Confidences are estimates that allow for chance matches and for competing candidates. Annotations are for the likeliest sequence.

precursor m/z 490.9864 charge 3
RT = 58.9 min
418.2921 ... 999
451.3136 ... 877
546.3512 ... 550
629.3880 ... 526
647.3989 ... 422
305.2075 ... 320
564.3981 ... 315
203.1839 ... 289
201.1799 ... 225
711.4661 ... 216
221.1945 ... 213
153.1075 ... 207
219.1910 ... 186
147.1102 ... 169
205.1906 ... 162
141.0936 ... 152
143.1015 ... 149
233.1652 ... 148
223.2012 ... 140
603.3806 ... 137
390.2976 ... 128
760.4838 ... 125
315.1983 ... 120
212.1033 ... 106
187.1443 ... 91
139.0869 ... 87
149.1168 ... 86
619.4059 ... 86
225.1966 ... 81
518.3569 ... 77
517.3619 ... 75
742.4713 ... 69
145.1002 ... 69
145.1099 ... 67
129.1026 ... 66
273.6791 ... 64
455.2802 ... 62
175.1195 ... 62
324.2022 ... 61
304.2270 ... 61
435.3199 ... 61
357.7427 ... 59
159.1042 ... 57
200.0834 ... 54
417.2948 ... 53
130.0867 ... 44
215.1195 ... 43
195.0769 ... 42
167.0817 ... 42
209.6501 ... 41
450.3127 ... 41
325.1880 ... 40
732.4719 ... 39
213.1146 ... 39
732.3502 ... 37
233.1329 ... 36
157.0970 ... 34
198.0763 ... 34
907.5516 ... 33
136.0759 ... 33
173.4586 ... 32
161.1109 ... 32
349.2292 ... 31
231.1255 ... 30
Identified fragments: b1 at 418.2921 | y1 at 451.3136 | b2 at 546.3512 | b3-H2O at 629.3880 | b3 at 647.3989 | y2 at 564.3981 | y3 at 711.4661 | a1 at 390.2976 | b4 at 760.4838 | a3 at 619.4059 | a2 at 518.3569 | b4-H2O at 742.4713 | b5 at 907.5516
Proposed peptide: (itraq8)-LQTIFLK(itraq8) (prob. 99%)
Mods: an iTRAQ 8-plex tag on the N-terminus and an iTRAQ 8-plex tag on K7
Chemical formula: C56[13C]14H119N15[15N]2O16
Backbone bonds with an ion: 6 of 6
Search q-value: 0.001

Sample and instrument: The biological material was derived from Sus scrofa domesticus. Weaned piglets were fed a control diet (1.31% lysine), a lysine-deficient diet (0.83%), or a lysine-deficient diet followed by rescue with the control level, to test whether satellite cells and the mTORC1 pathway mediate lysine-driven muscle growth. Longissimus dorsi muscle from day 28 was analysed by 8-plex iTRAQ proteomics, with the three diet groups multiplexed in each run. Recorded for this sample: run type: fraction series; strain: Duroc x Landrace x Large White crossbred; material: longissimus dorsi skeletal muscle; multiplexed diets: control (1.31% lysine), lysine deficiency (0.83% lysine), lysine rescue, pooled reference; fraction: 12. The sample was digested using trypsin. Spectra were acquired by HCD fragmentation; the instrument was Orbitrap Fusion.